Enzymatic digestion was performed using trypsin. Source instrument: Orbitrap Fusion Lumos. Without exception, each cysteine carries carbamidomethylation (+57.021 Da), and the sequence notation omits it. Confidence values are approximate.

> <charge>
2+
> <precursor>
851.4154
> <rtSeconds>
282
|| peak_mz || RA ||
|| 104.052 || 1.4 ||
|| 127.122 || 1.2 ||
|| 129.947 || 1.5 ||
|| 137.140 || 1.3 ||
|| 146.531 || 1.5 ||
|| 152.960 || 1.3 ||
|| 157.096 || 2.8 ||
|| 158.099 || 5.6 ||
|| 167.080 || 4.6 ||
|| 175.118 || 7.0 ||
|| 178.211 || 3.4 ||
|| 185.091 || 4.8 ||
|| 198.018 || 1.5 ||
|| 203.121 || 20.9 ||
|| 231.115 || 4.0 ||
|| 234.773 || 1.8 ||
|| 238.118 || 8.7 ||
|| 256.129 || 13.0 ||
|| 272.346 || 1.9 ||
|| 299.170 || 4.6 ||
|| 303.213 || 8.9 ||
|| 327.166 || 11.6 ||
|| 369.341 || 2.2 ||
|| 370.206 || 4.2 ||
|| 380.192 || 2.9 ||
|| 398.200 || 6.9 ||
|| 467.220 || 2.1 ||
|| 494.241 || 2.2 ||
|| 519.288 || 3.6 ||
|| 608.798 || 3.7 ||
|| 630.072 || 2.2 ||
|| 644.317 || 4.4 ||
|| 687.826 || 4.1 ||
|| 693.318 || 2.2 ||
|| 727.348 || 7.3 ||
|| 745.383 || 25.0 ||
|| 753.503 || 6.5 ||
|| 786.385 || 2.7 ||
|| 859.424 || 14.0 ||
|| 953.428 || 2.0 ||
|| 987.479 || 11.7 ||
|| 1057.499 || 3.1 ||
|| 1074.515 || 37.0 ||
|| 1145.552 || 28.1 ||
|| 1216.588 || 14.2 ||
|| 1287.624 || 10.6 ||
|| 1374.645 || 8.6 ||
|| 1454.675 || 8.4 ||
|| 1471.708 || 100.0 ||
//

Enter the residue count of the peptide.
Residues: 16.

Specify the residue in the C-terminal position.
Arginine (R)

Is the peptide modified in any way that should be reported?
Modifications to report: none.

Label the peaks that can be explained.
104.052 [imm(M)], 157.096 [internal-PS-CO], 167.080 [internal-PS-H2O], 175.118 [y1], 185.091 [internal-PS], 203.121 [a2], 231.115 [b2], 238.118 [internal-PSA-H2O], 256.129 [internal-PSA], 303.213 [y2], 327.166 [internal-PSAA], 398.200 [internal-PSAAA], 494.241 [y8++], 519.288 [y4], 608.798 [y11++], 644.317 [y12++], 687.826 [y13++], 727.348 [y14-H2O++], 745.383 [y6], 859.424 [y7], 987.479 [y8], 1057.499 [y9-NH3], 1074.515 [y9], 1145.552 [y10], 1216.588 [y11], 1287.624 [y12], 1374.645 [y13], 1454.675 [y14-NH3], 1471.708 [y14]

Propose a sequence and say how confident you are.
1. MVPSAAASQNPESEKR (firm, 99%)

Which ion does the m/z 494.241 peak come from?
Ion: y8++. m/z: 494.241. Corresponds to the last 8 residues (QNPESEKR), charge 2+.

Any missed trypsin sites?
No cut occurred after K15, so the count is 1.

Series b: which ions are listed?
b2.

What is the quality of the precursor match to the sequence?
Error in ppm: +0.6 (calculated m/z 851.4149).